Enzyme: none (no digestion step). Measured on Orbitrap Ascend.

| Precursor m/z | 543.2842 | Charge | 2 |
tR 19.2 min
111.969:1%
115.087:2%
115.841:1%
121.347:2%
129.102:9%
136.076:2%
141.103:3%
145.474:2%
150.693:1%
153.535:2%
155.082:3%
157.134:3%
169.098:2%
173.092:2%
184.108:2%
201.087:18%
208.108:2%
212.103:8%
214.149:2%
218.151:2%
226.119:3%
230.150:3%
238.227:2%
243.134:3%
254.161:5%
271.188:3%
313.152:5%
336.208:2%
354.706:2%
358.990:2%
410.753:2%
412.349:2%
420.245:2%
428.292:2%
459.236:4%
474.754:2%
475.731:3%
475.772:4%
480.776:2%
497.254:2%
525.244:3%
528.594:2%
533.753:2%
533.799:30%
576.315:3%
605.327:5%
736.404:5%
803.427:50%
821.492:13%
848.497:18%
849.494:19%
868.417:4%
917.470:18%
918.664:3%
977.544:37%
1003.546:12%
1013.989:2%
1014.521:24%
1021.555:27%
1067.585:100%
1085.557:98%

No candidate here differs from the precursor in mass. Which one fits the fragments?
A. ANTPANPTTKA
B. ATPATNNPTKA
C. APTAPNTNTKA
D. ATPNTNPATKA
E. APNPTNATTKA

Selected: E, APNPTNATTKA. For the b and y ions, the match counts are 4 for A, 4 for B, 6 for C, 4 for D and 9 for E.

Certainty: high
Explained peaks: a2 (141.103) | b2 (169.098) | y2 (218.151) | y4 (420.245) | y9²⁺ (459.236) | y6 (605.327) | y8 (803.427) | b9 (868.417) | y9 (917.470) | y10 (1014.521) | p (1085.557)